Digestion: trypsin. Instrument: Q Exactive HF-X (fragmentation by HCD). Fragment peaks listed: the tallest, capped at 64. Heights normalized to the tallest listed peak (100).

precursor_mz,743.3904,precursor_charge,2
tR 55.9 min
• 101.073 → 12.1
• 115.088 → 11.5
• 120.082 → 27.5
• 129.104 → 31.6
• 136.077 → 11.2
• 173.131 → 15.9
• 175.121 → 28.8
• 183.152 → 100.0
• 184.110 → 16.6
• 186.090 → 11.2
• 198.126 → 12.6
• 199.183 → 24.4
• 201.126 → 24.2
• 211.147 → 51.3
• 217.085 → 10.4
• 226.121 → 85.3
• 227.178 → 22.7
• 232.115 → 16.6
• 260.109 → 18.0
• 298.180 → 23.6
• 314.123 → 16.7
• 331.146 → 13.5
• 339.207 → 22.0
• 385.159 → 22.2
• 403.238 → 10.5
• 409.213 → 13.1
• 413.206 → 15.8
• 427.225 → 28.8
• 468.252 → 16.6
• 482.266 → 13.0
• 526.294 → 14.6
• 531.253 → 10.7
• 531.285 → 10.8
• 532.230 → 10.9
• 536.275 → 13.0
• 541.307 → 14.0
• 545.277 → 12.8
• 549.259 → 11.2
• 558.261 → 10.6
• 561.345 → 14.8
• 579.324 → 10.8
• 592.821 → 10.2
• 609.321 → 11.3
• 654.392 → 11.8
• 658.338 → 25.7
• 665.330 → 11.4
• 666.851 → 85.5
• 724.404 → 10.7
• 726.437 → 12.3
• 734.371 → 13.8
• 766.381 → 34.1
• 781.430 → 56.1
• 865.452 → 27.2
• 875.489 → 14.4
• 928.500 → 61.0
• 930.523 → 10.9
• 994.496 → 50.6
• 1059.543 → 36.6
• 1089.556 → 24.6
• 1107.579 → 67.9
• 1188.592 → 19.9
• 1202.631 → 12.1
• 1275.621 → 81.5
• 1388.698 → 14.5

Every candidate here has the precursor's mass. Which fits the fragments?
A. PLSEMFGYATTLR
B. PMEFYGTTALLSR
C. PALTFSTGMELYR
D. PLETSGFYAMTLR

A (PLSEMFGYATTLR). Matched b and y ion counts: 12 for A, 2 for B, 2 for C and 4 for D.

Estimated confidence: highly likely
Fragment annotation: 175.121 y1, 561.345 y5, 724.404 y6, 781.430 y7, 928.500 y8, 1059.543 y9, 1188.592 y10, 1275.621 y11, 1388.698 y12, 211.147 b2, 298.180 b3, 427.225 b4, 409.213 b4-H2O, 183.152 a2, 120.082 F immonium, 136.077 Y immonium